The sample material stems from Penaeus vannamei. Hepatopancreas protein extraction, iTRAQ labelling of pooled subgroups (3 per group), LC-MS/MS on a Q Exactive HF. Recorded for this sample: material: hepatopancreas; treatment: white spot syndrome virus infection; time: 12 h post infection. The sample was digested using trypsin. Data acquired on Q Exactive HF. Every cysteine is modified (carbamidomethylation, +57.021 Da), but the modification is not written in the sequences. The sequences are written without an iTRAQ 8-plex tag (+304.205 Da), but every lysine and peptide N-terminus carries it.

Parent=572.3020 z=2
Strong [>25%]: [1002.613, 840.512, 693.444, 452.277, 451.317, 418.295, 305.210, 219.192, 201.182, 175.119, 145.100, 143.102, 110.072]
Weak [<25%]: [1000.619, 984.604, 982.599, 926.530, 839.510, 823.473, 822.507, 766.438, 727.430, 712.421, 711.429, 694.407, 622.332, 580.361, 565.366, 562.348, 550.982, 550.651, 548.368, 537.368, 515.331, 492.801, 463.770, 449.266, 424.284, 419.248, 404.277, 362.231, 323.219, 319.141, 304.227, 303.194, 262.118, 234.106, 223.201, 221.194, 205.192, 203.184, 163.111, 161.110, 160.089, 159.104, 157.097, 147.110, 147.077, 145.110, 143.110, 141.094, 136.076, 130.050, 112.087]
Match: GSIFGGSSQ
Assignment confidence: 0.85
PTMs: only the fixed ones; Elemental formula: C42[13C]7H78N13[15N]O17; Calculated mass: 1142.5875 Da; Precursor mass error: +1.7 ppm; Explained intensity: 11%; Bond coverage: 7 of 8; Protein: Uncharacterized protein (C7M84_001923, A0A423TSC3); Protein positions: 114-122; Protein's organism: Penaeus vannamei; Specificity: one end was not made by the enzyme
Annotation: 130.050 y1-NH3+, 147.077 y1+, 234.106 y2+, 305.210 intact tag, 362.231 b1+, 449.266 b2+, 562.348 b3+, 766.438 b5+, 823.473 b6+